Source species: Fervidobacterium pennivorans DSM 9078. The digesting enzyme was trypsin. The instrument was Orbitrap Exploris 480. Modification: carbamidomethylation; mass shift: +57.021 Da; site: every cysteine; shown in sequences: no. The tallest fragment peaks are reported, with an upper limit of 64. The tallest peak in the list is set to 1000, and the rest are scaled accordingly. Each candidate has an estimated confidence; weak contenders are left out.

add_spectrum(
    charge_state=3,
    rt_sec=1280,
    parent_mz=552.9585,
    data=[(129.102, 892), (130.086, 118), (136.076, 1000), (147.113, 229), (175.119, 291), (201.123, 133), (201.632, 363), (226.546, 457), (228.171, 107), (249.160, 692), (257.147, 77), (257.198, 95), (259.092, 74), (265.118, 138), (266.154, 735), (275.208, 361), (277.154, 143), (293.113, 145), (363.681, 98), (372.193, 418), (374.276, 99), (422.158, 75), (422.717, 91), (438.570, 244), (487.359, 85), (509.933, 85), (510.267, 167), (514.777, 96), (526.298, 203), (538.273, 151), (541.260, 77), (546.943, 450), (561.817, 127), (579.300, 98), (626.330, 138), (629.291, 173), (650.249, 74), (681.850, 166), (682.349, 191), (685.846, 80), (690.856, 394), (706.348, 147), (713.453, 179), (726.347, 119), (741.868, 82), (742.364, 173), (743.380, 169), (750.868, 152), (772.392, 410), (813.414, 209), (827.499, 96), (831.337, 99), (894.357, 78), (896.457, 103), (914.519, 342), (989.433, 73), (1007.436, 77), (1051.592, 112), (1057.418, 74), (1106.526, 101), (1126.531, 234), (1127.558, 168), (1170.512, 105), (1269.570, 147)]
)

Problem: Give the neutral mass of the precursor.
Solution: 1655.854 Da; that is (m/z − 1.00728) times 3.

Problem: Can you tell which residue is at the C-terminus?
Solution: Lysine, written K.

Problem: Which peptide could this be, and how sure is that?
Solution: IYEEAHSNPELVKK
Match confidence: firm, 99%

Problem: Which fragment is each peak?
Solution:
mz,ion
136.076,Y immonium
129.102,y(1)-H2O
249.160,a(2)
772.392,y(13) 2+
690.856,y(12) 2+
275.208,y(2)
147.113,y(1)
526.298,y(9) 2+
682.349,y(12)-NH3 2+
713.453,y(6)
681.850,y(12)-H2O 2+
277.154,b(2)
626.330,y(11) 2+
561.817,y(10) 2+
130.086,y(1)-NH3
1051.592,y(9)
1170.512,b(10)
374.276,y(3)
827.499,y(7)
257.198,y(2)-H2O
487.359,y(4)
422.158,int(YEE)
Probably mixed in: EVDREIATPDEARR (3+), giving y(1) 175.119, b(5) 629.291, y(6) 743.380, b(7) 813.414, b(10) 1126.531